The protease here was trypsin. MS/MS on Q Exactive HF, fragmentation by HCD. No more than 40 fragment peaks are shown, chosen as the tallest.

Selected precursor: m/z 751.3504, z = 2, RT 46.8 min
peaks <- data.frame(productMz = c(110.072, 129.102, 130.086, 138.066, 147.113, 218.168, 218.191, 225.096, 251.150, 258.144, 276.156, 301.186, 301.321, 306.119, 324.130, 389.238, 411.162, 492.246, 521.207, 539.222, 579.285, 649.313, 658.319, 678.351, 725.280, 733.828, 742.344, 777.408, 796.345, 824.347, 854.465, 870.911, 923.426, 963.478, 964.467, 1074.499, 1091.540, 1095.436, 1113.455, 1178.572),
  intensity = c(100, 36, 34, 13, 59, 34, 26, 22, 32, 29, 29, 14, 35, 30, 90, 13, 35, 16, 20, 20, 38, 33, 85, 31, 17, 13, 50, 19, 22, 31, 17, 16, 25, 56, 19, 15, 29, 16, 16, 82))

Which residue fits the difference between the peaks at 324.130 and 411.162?
Gap: 87.032 | Match: serine (S) | Residue mass: 87.032

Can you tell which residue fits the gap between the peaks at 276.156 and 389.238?
Delta = 113.082; match: leucine or isoleucine (L/I) (residue mass 113.084).

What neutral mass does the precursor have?
1500.686 Da, found by subtracting 1.00728 from the m/z and multiplying the difference by 2.

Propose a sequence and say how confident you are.
DAHSQGEVVSCLEK
Reliability: 0.99

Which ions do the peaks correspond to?
immonium H (110.072), y1-H2O (129.102), y1-NH3 (130.086), y1 (147.113), internal-HS (225.096), y2-H2O (258.144), y2 (276.156), b3-H2O (306.119), b3 (324.130), y3 (389.238), b4 (411.162), y4 (492.246), b5-H2O (521.207), b5 (539.222), y5 (579.285), y12-H2O(2+) (649.313), y12(2+) (658.319), y6 (678.351), b7 (725.280), p-H2O(2+) (742.344), y7 (777.408), b8 (824.347), b9 (923.426), y9 (963.478), y10-NH3 (1074.499), y10 (1091.540), b11-H2O (1095.436), b11 (1113.455), y11 (1178.572)

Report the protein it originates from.
Golgi apparatus protein 1 (Glg1, Q61543), residues 255 to 268.